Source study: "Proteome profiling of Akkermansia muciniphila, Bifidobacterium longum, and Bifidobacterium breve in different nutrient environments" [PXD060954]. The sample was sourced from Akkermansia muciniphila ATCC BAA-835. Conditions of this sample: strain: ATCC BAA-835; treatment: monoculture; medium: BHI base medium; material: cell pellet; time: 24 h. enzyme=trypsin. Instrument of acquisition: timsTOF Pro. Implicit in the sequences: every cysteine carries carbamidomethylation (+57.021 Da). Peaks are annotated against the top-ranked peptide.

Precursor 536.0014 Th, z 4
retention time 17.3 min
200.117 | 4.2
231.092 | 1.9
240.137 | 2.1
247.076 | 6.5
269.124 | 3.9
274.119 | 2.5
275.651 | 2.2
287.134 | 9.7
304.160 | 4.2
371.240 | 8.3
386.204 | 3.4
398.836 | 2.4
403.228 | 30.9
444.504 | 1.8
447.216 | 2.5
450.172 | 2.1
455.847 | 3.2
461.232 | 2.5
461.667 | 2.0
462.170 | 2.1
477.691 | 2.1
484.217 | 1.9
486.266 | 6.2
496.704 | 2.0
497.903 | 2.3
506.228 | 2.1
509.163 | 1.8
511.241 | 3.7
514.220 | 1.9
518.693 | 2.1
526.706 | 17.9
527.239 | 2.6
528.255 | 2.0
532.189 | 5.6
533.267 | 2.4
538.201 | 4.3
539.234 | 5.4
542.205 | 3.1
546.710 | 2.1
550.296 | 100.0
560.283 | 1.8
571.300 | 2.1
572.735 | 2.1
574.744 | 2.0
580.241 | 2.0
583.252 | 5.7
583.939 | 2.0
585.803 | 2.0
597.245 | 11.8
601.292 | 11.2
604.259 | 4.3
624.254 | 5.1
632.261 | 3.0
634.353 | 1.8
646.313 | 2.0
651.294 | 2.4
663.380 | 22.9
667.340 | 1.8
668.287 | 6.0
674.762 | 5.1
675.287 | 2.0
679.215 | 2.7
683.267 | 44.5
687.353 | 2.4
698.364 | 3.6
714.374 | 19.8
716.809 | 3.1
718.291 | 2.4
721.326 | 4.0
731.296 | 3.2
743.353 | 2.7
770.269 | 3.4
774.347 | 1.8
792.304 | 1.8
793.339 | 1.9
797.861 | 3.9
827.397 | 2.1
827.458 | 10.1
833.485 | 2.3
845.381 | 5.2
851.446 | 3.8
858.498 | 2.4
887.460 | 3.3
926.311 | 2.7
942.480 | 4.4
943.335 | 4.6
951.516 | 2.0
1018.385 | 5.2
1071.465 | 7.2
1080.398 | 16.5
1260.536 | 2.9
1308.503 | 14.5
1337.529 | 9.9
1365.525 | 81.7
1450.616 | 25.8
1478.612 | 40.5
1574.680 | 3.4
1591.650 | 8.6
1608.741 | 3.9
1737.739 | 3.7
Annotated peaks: [(304.160, "y2 +ER"), (403.228, "y3 +V"), (550.296, "y4 +F"), (275.651, "y4 2+"), (663.380, "y5 +L"), (833.485, "y7 +GI"), (274.119, "b2 +CL"), (539.234, "b4 +QH"), (943.335, "b7 +ECD"), (1080.398, "b8 +H"), (597.245, "b9 2+ +L"), (1308.503, "b10 +N[Deamidated]"), (1365.525, "b11 +G"), (683.267, "b11 2+"), (455.847, "b11 3+"), (1478.612, "b12 +I"), (287.134, "y2-NH3"), (386.204, "y3-NH3"), (533.267, "y4-NH3"), (926.311, "b7-NH3"), (532.189, "b8-NH3 2+"), (731.296, "b12-NH3 2+"), (1574.680, "b13-NH3"), (511.241, "a4"), (1337.529, "a11"), (1450.616, "a12")]
Possible sequences:
1) CLQHECDHLN[Deamidated]GILFVER | 0.98
PTMs: deamidation on N10 | Calculated mass: 2139.9830 Da | Error: -3.0 ppm | Share of listed intensity explained: 62% | Bonds covered: 11 of 16 | From protein: Peptide deformylase (def, B2UN70) | Protein positions: 146-162 | Measured neutral mass: 2139.976 Da